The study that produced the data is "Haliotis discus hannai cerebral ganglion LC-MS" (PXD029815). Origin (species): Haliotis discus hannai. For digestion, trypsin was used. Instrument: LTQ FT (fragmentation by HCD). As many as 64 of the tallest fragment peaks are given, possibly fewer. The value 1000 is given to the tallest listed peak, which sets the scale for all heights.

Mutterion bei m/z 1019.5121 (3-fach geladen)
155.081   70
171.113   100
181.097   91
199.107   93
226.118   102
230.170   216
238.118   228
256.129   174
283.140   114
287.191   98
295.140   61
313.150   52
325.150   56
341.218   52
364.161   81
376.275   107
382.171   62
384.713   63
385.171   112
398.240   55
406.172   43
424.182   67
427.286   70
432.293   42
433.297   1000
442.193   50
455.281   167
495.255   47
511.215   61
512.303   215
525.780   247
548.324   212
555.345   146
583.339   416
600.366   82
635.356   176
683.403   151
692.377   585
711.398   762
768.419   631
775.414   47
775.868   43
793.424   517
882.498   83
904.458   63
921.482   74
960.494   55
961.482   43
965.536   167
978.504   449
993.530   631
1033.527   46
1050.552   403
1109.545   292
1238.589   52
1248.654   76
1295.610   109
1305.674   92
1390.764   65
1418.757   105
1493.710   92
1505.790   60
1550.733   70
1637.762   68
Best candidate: [TMT6plex]-GPAGAQGPQGPTGLSGPTGEMGQTGSDGK[TMT6plex] isolated at M+1 (confident, 99%)
Calculated mass: 3054.5082 Da; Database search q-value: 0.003; Source protein: Type I collagen (A0A3G1ZIU1); Location: 739-767; Measured neutral mass: 3055.514 Da (M+1 peak); Order taken from the database: P2-A3, P8-Q9, P11-T12, P17-T18
Peak annotations: 155.081 internal-GP | 171.113 internal-GL | 181.097 internal-PT-H2O | 199.107 internal-PT | 226.118 internal-PQ | 230.170 intact tag | 238.118 internal-GPT-H2O | 256.129 internal-GPT | 283.140 internal-QGP | 287.191 b1 | 313.150 internal-GPTG | 376.275 y1 | 385.171 internal-PTGE | 427.286 a3 | 433.297 y2 | 455.281 b3 | 512.303 b4 | 548.324 y3 | 555.345 a5 | 583.339 b5 | 635.356 y4 | 683.403 a6 | 692.377 y5 | 711.398 b6 | 768.419 b7 | 775.414 y6-H2O | 775.868 y14++ | 793.424 y6 | 904.458 y7-NH3 | 921.482 y7 | 960.494 y8-H2O | 961.482 y8-NH3 | 965.536 a9 | 978.504 y8 | 993.530 b9 | 1033.527 b10-NH3 | 1050.552 b10 | 1109.545 y9 | 1238.589 y10 | 1248.654 b12 | 1295.610 y11 | 1305.674 b13 | 1390.764 a14 | 1418.757 b14 | 1493.710 y13 | 1505.790 b15 | 1550.733 y14 | 1637.762 y15